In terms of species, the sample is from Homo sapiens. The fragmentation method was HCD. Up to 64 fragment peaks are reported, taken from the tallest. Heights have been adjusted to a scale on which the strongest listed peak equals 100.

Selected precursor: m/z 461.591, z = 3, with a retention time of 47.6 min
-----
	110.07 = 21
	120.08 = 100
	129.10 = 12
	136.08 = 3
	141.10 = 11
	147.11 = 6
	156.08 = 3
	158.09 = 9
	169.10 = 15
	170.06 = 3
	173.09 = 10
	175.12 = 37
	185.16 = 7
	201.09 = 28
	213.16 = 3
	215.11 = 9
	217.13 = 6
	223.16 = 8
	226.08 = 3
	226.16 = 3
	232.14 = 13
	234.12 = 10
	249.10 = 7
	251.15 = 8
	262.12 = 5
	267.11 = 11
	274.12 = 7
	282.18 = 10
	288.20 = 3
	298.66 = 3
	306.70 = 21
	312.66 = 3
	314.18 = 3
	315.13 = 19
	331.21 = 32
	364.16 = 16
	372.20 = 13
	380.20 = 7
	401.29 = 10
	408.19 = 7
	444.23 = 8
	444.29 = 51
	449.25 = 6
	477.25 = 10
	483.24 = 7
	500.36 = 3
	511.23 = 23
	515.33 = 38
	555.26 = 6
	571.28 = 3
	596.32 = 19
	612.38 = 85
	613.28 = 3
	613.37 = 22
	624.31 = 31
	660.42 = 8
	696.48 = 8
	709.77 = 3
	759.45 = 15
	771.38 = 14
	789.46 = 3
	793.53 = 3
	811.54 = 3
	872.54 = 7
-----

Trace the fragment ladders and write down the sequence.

The precursor appears at m/z 461.591 with charge 3+; its neutral mass is 1381.751 Da.

y-ion series, C-terminus onward, starting at 19.018 (water plus a proton):
y1 175.12: +156.10 = R
y2 232.14: +57.02 = G
y3 331.21: +99.07 = V
y4 444.29: +113.08 = L/I
y5 515.33: +71.04 = A
y6 612.38: +97.05 = P
y7 759.45: +147.07 = F
y8 872.54: +113.09 = L/I
Remaining mass between the last y ion and MH+: 510.22 = residues not identified by this step

Reading the b ions from the N-terminus, with a proton (1.007) as the start:
b? 511.23: +510.22 = residues not identified by this step
b? 624.31: +113.08 = L/I
b? 771.38: +147.07 = F

Partial sequence: {510.22}LFPALVGR. Each L may be isoleucine.

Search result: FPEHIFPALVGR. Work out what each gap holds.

FPEH weighs 510.223, for the gap of 510.22.
Its calculated mass is 1381.751 Da, and the precursor gives 1381.751.

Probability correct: 99%
Ion assignments: H immonium = 110.07, F immonium = 120.08, int. PA-CO = 141.10, y1-NH3 = 158.09, int. PA = 169.10, y1 = 175.12, int. LV-CO = 185.16, int. LV = 213.16, y2-NH3 = 215.11, a2 = 217.13, int. HI-CO = 223.16, y2 = 232.14, int. EH-H2O = 249.10, int. HI = 251.15, int. EH = 267.11, int. PAL = 282.18, y6^2+ = 306.70, b5^2+ = 312.66, y3-NH3 = 314.18, y3 = 331.21, int. PEH = 364.16, y4 = 444.29, int. PEHI = 477.25, a4 = 483.24, b4 = 511.23, y5 = 515.33, a5 = 596.32, y6 = 612.38, b5 = 624.31, y7 = 759.45, b6 = 771.38, y8 = 872.54